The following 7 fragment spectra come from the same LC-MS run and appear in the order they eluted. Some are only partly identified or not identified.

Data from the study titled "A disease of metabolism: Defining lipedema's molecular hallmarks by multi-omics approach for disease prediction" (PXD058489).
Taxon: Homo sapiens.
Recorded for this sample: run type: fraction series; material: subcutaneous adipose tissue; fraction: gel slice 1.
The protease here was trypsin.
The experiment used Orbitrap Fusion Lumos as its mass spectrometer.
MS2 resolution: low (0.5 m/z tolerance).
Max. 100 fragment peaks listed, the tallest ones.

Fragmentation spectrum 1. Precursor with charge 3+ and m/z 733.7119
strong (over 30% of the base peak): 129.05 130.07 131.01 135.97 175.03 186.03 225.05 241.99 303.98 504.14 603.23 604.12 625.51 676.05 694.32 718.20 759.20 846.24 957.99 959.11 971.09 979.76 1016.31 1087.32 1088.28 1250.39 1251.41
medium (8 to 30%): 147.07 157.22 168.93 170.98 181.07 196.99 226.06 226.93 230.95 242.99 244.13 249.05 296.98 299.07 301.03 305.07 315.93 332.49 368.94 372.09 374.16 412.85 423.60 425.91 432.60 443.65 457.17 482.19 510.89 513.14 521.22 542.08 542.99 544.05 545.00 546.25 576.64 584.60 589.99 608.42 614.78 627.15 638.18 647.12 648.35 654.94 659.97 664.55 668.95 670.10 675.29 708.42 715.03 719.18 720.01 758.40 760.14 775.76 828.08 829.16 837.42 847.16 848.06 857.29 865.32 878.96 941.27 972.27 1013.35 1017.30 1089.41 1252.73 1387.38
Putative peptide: LQGQVDK(carb)HYAGLKDVAEER
Posterior probability: 85%
Not ruled out: none found
Peak labels: {"135.97": "immonium Y", "175.03": "y1", "241.99": "b2", "299.07": "b3", "303.98": "y2", "423.60": "y7++", "504.14": "y4", "544.05": "y10++", "603.23": "y5", "604.12": "y5 13C", "625.51": "y11++", "694.32": "y12++", "718.20": "y6", "719.18": "y6 13C", "837.42": "y14++", "846.24": "y7", "979.76": "y17++", "1016.31": "y9", "1017.30": "y9 13C", "1087.32": "y10", "1088.28": "y10 13C", "1250.39": "y11", "1251.41": "y11 13C", "1387.38": "y12"}

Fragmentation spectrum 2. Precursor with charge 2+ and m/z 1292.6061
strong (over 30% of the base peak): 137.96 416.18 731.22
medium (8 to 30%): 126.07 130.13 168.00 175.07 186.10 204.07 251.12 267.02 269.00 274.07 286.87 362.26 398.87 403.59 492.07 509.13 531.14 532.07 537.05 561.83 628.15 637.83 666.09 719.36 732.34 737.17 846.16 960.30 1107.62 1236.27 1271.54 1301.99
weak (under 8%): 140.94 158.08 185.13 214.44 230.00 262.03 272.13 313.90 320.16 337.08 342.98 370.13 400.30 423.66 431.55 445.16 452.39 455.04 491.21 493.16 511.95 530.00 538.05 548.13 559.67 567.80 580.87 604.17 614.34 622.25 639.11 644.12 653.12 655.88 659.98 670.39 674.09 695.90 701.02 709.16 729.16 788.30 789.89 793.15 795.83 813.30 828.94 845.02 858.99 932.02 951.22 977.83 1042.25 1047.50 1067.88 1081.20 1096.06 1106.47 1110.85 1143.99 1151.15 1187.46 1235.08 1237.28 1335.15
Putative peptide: GTQLHEANQQLQFENN(deam)AEDLQR
Posterior probability: 90%
Not ruled out: none found
Peak labels: {"140.94": "b2-H2O", "175.07": "y1", "269.00": "b3-H2O", "286.87": "b3", "416.18": "y3", "509.13": "a5", "531.14": "y4", "537.05": "b5", "538.05": "b5 13C", "666.09": "b6", "709.16": "a7", "719.36": "b7-H2O", "731.22": "y6", "732.34": "y6 13C", "737.17": "b7", "846.16": "y7", "960.30": "y8", "1236.27": "y10", "1237.28": "y10 13C"}

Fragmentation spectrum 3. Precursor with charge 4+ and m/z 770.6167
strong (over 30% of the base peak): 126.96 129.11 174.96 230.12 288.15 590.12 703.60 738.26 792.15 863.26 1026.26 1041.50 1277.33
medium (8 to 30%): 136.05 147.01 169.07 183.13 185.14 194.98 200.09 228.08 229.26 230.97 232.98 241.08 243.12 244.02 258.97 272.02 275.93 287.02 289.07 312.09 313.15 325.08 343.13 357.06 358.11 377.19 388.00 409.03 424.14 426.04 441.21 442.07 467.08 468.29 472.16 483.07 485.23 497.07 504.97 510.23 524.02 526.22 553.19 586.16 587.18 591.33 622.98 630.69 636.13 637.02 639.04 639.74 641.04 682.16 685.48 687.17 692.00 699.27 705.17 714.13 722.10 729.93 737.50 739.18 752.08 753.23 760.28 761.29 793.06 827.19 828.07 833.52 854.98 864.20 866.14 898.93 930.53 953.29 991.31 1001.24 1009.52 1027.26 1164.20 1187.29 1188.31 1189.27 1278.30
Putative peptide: TQLENIQK(carb)TGQEM(ox)IEGGHYASDNVTTR
Posterior probability: 90%
Not ruled out: none found
Peak labels: {"136.05": "immonium Y", "174.96": "y1", "230.12": "b2", "275.93": "y2", "325.08": "b3-H2O", "343.13": "b3", "377.19": "y3", "472.16": "b4", "586.16": "b5", "590.12": "y5", "682.16": "b6-NH3", "687.17": "y6-H2O", "699.27": "b6", "703.60": "y13++", "705.17": "y6", "760.28": "y14++", "792.15": "y7", "793.06": "y7 13C", "827.19": "b7", "863.26": "y8", "864.20": "y8 13C", "930.53": "b16++", "1026.26": "y9", "1041.50": "y19++", "1277.33": "y12", "1278.30": "y12 13C"}

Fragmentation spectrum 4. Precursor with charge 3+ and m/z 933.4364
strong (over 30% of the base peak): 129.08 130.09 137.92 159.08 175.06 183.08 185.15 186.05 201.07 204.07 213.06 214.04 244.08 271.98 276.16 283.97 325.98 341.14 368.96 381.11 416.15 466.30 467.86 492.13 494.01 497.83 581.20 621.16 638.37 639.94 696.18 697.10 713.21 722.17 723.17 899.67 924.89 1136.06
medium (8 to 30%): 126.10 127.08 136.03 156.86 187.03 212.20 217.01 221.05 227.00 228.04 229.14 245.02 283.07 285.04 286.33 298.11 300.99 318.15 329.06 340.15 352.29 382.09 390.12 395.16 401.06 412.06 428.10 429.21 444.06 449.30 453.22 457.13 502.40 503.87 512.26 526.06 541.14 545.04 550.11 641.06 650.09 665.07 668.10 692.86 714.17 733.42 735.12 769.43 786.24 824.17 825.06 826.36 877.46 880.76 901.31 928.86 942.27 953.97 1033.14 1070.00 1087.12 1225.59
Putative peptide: EGVQK(carb)EDIPPADLSDQVPDTESETR
Posterior probability: 55%
Not ruled out: none found
Peak labels: {"175.06": "y1", "276.16": "y2", "467.86": "y8++", "492.13": "y4", "581.20": "y10++", "621.16": "y5", "722.17": "y6", "723.17": "y6 13C", "880.76": "y16++", "928.86": "y17++", "942.27": "b8"}

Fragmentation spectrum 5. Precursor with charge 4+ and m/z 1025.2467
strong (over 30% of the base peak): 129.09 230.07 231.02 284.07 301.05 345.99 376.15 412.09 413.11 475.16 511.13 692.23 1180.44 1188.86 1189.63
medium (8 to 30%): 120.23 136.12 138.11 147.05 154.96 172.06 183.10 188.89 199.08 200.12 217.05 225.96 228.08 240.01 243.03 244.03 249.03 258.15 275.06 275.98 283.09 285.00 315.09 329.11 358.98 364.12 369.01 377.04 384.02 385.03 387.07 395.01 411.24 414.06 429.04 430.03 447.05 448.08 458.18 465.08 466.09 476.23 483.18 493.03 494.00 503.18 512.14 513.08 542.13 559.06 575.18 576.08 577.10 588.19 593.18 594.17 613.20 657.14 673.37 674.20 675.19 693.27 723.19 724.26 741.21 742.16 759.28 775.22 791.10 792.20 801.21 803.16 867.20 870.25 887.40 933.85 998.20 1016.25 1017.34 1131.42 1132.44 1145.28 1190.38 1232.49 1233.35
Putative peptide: N(deam)TFTQVVQGNEFQNIPGEQVTEEQFTDEQGNIVTKK
Posterior probability: 95%
Not ruled out: none found
Peak labels: {"138.11": "y2++", "147.05": "y1", "217.05": "b2", "275.06": "y2", "345.99": "b3-H2O", "364.12": "b3", "376.15": "y3", "447.05": "b4-H2O", "458.18": "y4-NH3", "465.08": "b4", "475.16": "y4", "476.23": "y4 13C", "575.18": "b5-H2O", "588.19": "y5", "593.18": "b5", "674.20": "b6-H2O", "692.23": "b6", "693.27": "b6 13C", "759.28": "y7", "887.40": "y8", "1131.42": "y10", "1132.44": "y10 13C", "1188.86": "y21++", "1232.49": "y11", "1233.35": "y11 13C"}

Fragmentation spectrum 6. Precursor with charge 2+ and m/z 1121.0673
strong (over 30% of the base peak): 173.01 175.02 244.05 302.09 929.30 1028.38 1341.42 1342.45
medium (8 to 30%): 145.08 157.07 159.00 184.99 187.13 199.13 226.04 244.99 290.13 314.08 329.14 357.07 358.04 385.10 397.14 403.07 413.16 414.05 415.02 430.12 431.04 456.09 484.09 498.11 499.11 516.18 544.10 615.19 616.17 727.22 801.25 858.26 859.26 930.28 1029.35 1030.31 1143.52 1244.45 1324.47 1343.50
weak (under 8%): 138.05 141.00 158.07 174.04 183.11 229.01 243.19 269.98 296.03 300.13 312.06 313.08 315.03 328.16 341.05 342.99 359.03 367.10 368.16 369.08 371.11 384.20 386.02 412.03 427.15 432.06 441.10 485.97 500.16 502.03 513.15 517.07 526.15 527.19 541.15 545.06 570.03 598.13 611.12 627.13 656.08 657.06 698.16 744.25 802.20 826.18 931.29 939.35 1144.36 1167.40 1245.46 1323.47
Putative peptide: TAAIN(deam)ADELPTDVAGGEVLLDR
Posterior probability: 90%
Not ruled out: none found
Peak labels: {"145.08": "a2", "173.01": "b2", "175.02": "y1", "226.04": "b3-H2O", "244.05": "b3", "290.13": "y2", "329.14": "a4", "357.07": "b4", "385.10": "y3-H2O", "403.07": "y3", "498.11": "y4-H2O", "499.11": "y4-NH3", "516.18": "y4", "517.07": "y4 13C", "526.15": "b6-NH3", "598.13": "y5-NH3", "615.19": "y5", "616.17": "y5 13C", "727.22": "y6-NH3", "744.25": "y6", "801.25": "y7", "802.20": "y7 13C", "858.26": "y8", "859.26": "y8 13C", "929.30": "y9", "930.28": "y9 13C", "1028.38": "y10", "1029.35": "y10 13C", "1143.52": "y11", "1144.36": "y11 13C", "1244.45": "y12", "1245.46": "y12 13C", "1323.47": "y13-H2O", "1324.47": "y13-NH3", "1341.42": "y13", "1342.45": "y13 13C"}

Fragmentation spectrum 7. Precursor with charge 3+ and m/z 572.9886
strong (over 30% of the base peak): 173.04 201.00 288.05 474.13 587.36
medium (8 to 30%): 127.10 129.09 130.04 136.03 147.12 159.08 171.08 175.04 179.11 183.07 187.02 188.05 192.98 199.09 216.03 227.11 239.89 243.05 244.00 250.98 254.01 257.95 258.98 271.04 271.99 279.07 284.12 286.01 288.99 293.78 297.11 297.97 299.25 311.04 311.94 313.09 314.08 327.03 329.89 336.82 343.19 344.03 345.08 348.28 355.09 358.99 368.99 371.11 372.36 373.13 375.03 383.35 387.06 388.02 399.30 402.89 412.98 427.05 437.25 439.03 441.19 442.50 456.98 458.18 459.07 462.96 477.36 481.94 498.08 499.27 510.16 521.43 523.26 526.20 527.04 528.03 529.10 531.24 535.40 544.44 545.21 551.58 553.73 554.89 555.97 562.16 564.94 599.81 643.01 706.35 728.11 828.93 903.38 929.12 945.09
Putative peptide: none found